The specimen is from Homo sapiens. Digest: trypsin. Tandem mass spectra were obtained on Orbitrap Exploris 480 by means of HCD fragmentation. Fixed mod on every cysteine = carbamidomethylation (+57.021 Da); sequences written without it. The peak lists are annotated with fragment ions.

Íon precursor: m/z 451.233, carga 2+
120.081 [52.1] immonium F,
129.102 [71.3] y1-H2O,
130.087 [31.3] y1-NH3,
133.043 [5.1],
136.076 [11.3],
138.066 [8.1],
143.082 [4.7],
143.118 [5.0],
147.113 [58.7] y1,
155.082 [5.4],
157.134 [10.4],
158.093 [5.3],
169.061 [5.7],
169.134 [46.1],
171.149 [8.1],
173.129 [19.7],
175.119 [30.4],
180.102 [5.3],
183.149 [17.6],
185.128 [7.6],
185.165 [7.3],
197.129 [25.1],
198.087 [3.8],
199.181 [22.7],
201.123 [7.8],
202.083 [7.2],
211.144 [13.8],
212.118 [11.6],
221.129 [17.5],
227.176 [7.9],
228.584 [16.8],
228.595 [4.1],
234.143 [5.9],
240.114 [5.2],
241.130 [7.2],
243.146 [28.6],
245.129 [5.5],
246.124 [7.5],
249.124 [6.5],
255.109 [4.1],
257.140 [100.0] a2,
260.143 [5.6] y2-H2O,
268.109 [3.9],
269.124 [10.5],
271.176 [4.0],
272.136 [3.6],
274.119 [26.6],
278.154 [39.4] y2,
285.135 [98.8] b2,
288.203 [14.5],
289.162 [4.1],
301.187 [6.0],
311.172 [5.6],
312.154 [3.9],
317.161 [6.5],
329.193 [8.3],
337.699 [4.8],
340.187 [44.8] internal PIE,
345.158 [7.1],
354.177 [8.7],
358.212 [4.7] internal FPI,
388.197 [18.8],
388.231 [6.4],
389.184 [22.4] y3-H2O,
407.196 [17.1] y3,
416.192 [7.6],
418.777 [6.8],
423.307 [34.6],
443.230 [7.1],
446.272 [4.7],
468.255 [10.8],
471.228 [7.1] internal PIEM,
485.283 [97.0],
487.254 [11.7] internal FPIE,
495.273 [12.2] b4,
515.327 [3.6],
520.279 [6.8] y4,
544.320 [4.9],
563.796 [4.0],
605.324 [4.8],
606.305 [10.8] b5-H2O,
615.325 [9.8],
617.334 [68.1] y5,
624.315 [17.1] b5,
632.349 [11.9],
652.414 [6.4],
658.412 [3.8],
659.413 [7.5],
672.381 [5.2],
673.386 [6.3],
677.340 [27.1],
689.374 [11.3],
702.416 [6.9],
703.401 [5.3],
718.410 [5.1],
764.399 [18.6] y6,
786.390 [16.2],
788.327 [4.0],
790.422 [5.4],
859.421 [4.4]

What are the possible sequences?
HFPIEMK
Conf.: secure

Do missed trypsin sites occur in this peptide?
It has none.

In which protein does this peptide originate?
Exonuclease 3'-5' domain-containing protein 2 (EXD2, Q9NVH0), residues 442 to 448.